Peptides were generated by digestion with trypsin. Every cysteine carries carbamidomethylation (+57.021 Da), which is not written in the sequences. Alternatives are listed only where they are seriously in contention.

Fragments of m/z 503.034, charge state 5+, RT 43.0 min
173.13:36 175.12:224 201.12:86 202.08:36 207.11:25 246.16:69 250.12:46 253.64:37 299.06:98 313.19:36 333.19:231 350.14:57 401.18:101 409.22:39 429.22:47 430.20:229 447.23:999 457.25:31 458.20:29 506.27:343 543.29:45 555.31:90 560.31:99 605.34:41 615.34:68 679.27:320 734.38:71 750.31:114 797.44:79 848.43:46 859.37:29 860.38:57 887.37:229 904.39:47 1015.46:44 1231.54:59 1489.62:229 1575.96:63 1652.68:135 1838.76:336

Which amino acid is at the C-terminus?
Arginine, i.e. R.

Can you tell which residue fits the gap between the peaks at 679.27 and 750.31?
The gap amounts to 71.04; the matching residue is alanine (A) at residue mass 71.04.

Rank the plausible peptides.
REDYDAHKTDEEYADLLNSAR - high, 99%

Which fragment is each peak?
[(175.12, "y1"), (246.16, "y2"), (333.19, "y3"), (447.23, "y4"), (560.31, "y5"), (401.18, "b3"), (679.27, "b5"), (750.31, "b6"), (887.37, "b7"), (1015.46, "b8"), (1231.54, "b10"), (1489.62, "b12"), (1652.68, "b13"), (1838.76, "b15"), (429.22, "y4-H2O"), (430.20, "y4-NH3"), (543.29, "y5-NH3"), (859.37, "a7"), (202.08, "internal-NS"), (350.14, "internal-YDA")]